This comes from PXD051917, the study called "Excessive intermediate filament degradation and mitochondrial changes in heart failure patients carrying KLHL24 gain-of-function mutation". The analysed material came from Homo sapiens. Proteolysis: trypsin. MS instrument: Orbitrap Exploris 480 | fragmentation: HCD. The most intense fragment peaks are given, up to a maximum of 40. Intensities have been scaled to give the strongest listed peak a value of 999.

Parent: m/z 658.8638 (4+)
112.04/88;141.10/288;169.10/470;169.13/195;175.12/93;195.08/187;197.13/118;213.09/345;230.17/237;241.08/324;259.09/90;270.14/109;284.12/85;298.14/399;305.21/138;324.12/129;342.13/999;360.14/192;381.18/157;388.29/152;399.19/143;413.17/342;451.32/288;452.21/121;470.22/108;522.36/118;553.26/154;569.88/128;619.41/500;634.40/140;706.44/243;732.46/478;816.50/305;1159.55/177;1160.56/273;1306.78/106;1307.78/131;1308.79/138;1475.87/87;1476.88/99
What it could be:
1. (ac)-SETAPAETATPAPVEK(tmtpro)SPAK(tmtpro) [very strong, 99%]
Molecular formula: C103[13C]14H192N24[15N]4O39
Share of listed intensity explained: 69%
Protein: Histone H1.5 (H1-5, P16401)
Taxon: Homo sapiens
Measured neutral mass: 2631.426 Da
Order not shown by the fragments: S1-E2, A4-T10, P11-A12, P13-V14
Fragment matches: b3-H2O = 342.13; y3 = 619.41; y8²⁺ = 732.46; internal AP = 169.10; internal PAE = 298.14; b4-H2O = 413.17; b2-H2O = 241.08; y10²⁺ = 816.50; internal AP-CO = 141.10; y1 = 451.32; y4 = 706.44; internal PV-CO = 169.13; b3 = 360.14; internal ETAP = 399.19; y6²⁺ = 634.40; tag ion = 305.21; y5²⁺ = 569.88; y2 = 522.36; internal PV = 197.13; internal TAP = 270.14; internal PAETA = 470.22; b2 = 259.09